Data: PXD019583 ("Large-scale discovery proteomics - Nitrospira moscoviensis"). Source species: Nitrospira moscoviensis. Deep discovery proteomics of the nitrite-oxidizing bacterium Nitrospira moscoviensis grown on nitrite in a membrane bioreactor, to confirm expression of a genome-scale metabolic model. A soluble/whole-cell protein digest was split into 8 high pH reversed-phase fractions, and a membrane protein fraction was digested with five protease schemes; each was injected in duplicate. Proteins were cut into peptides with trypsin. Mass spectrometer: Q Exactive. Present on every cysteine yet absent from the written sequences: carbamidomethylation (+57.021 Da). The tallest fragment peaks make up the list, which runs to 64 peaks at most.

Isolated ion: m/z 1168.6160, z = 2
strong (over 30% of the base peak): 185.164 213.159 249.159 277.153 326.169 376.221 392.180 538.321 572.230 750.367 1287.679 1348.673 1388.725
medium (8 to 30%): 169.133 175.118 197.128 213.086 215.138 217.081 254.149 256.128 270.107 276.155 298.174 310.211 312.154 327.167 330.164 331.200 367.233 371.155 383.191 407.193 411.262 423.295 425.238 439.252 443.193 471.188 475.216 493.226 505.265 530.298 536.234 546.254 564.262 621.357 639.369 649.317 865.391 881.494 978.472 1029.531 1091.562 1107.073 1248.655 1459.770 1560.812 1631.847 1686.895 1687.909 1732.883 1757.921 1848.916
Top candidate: VIYLDTATATPVILDTLEMEK [0.99]
Modifications: none; Matched intensity: 68%; Bonds covered: 16 of 20; Protein match: DNA-directed RNA polymerase subunit beta (rpoB, A0A0K2GAJ6); Order not shown by the fragments: V1-I2, L4-D5, P11-V12, E20-K21
Fragment assignments: [(213.159, "b2"), (1287.679, "y11"), (376.221, "b3"), (185.164, "a2"), (392.180, "int. YLD"), (750.367, "y6"), (249.159, "int. IY-CO"), (277.153, "int. IY"), (1388.725, "y12"), (538.321, "int. PVILD"), (978.472, "y8"), (865.391, "y7"), (1459.770, "y13"), (1560.812, "y14"), (1091.562, "y9"), (407.193, "y3"), (310.211, "int. PVI"), (197.128, "int. PV"), (639.369, "int. PVILDT"), (649.317, "y5"), (330.164, "int. LDT"), (536.234, "y4"), (312.154, "int. LDT-H2O"), (215.138, "int. TL"), (217.081, "int. DT"), (1631.847, "y15"), (298.174, "int. TPV"), (1687.909, "b16"), (169.133, "int. PV-CO"), (493.226, "int. YLDT"), (505.265, "int. IYLD"), (423.295, "int. PVIL"), (1732.883, "y16"), (276.155, "y2")]